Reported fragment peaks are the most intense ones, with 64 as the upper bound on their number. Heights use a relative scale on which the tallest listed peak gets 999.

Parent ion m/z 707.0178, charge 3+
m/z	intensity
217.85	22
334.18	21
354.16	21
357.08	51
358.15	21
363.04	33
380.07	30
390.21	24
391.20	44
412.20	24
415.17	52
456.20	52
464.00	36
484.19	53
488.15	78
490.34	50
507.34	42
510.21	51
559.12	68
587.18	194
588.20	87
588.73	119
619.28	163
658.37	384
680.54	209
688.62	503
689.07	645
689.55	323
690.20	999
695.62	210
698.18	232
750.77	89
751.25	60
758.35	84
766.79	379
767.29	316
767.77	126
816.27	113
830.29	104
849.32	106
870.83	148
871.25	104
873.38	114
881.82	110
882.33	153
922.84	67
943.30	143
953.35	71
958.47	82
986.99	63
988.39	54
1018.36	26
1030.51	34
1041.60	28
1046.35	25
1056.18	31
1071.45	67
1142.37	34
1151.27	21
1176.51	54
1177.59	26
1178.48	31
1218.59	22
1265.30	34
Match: GDLAMVDQISENNLEVMLK
Conf.: confident, 99%
Mods: none
Calculated mass: 2118.0337 Da
Share of listed intensity explained: 28%
Bond coverage: 10 of 18
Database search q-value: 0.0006
Neutral mass: 2118.032 Da
Residues the ladder does not order: G1-A4, D7-Q8, E11-L14, M17-L18
Peak assignments: y3 = 391.20 | y4 = 490.34 | y5 = 619.28 | y10 = 1176.51 | y10++ = 588.73 | y13++ = 766.79 | y14++ = 816.27 | y15++ = 882.33 | b4 = 357.08 | b5 = 488.15 | b6 = 587.18 | b8 = 830.29 | b9 = 943.30 | b10 = 1030.51 | b14++ = 750.77 | b18++ = 986.99 | y9-H2O = 1071.45 | y13-NH3++ or y13-H2O++ = 758.35 | y15-NH3++ or y15-H2O++ = 873.38 | b6 isotope = 588.20 | y10 isotope = 1177.59

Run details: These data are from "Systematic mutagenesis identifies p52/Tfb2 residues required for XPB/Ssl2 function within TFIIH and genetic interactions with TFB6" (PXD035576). Organism: Saccharomyces cerevisiae. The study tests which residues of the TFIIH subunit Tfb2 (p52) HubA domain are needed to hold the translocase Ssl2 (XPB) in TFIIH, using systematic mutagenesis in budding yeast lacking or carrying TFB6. Enzyme used for proteolysis: trypsin. Instrument of acquisition: Orbitrap Eclipse. Fragments were measured at unit resolution, so match them within 0.5 m/z.